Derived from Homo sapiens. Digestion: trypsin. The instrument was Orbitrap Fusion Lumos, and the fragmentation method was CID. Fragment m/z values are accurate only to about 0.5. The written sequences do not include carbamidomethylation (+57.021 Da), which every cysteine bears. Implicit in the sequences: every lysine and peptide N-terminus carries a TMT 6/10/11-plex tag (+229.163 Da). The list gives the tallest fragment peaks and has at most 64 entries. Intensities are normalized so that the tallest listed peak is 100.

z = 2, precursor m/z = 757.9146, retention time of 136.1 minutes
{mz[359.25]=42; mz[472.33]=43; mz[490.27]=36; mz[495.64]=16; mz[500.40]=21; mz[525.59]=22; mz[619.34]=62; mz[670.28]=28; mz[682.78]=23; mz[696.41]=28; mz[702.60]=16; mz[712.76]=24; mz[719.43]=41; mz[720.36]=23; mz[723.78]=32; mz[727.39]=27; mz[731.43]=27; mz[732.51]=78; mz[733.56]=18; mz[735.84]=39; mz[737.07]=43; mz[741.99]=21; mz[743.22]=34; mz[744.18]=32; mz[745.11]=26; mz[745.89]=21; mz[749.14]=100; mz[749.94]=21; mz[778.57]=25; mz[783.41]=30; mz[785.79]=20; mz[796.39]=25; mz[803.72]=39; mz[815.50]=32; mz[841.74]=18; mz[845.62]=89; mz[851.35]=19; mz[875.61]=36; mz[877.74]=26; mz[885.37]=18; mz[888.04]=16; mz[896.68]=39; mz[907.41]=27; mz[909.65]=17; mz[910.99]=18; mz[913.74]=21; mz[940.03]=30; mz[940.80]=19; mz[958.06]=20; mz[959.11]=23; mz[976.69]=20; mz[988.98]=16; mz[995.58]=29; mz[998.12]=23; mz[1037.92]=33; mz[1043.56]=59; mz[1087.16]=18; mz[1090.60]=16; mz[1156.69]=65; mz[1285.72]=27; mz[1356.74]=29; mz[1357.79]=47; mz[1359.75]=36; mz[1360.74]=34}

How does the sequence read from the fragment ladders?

Precursor neutral mass is 1513.815 Da (m/z 757.9146, charge state 2+).

y ions, from the C-terminus, starting at water plus a proton (19.018):
y ion 670.28: +651.26 = a gap (residues unknown)
y ion 783.41: +113.13 = L/I
y ion 896.68: +113.27 = L/I
y ion 1043.56: +146.88 = F
y ion 1156.69: +113.13 = L/I
From the final y ion to the whole peptide (MH+): 358.13 = E with the terminal +229.16

b ladder (N-terminus first), start = proton (1.007):
b1 359.25: +358.24 = E with the terminal +229.16
b2 472.33: +113.08 = L/I
b3 619.34: +147.01 = F
b4 732.51: +113.17 = L/I
b5 845.62: +113.11 = L/I
b6 976.69: +131.07 = M
b7 1090.60: +113.91 = N
Step from the last b ion to MH+ less water: 406.21 = a gap (residues unknown)

From these steps alone: ELFLLMN[406.21 Da]. Leu and Ile weigh the same, so both are written L.

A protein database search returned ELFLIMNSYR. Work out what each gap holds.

The gap of 406.21 is SYR, calculated 406.196.
The whole peptide comes to 1513.817 Da, against 1513.815 measured.

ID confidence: 99%
Peak labels: 359.25 -> b1; 472.33 -> b2; 619.34 -> b3; 670.28 -> y5; 732.51 -> b4; 733.56 -> b4 isotope; 749.14 -> precursor-H2O^2+; 783.41 -> y6; 845.62 -> b5; 896.68 -> y7; 976.69 -> b6; 1043.56 -> y8; 1090.60 -> b7; 1156.69 -> y9